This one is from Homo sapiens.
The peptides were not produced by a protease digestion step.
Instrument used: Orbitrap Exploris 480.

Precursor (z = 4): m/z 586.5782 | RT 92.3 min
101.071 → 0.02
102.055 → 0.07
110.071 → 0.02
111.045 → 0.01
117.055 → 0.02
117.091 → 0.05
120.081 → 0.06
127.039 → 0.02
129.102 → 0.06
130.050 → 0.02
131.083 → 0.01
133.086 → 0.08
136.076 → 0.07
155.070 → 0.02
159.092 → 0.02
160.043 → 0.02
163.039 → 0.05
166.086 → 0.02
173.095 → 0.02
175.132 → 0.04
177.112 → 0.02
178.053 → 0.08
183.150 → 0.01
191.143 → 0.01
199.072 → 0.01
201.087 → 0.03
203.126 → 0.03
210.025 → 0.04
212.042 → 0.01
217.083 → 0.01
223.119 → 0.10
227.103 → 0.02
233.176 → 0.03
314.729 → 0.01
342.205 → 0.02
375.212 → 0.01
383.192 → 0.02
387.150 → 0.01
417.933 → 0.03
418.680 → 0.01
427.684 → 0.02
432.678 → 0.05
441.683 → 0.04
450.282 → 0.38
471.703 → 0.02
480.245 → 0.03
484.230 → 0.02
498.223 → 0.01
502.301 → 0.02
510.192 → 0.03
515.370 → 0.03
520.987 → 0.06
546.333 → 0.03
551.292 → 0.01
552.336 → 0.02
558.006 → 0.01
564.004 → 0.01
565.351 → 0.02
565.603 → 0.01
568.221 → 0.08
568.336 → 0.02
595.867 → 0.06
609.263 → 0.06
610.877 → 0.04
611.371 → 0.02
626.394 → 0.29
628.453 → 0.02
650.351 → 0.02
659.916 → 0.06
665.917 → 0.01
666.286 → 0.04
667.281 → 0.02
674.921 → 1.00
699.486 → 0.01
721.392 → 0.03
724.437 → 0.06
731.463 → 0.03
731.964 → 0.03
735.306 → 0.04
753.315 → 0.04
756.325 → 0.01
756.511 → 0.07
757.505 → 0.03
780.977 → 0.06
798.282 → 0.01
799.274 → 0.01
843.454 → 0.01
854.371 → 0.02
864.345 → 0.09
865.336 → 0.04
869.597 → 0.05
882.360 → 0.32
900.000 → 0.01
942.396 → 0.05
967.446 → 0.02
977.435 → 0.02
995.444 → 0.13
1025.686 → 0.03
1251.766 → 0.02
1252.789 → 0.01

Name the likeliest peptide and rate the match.
AADHDVGSELPPEGVLGALLRVK, 90%

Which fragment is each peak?
515.370 = y4; 628.453 = y5; 314.729 = y5^2; 699.486 = y6; 756.511 = y7; 869.597 = y8; 1025.686 = y10; 626.394 = y12^2; 417.933 = y12^3; 674.921 = y13^2; 450.282 = y13^3; 731.463 = y14^2; 510.192 = b5; 609.263 = b6; 666.286 = b7; 753.315 = b8; 882.360 = b9; 441.683 = b9^2; 995.444 = b10; 498.223 = b10^2; 129.102 = y1-H2O; 665.917 = y13-H2O^2; 735.306 = b8-H2O; 864.345 = b9-H2O; 432.678 = b9-H2O^2; 977.435 = b10-H2O; 854.371 = a9; 967.446 = a10; 199.072 = int. SE-H2O; 217.083 = int. SE; 227.103 = int. PE; 383.192 = int. PEGV; 480.245 = int. PPEGV; 102.055 = immonium E; 110.071 = immonium H; 731.964 = y14^2 iso1

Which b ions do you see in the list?
b5, b6, b7, b8, b9 and b10.

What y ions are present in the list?
y4, y5, y6, y7, y8, y10, y12, y13 and y14.

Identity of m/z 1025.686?
The ion observed at m/z 1025.686 is y10. It represents the last 10 residues (GVLGALLRVK), charge 1+.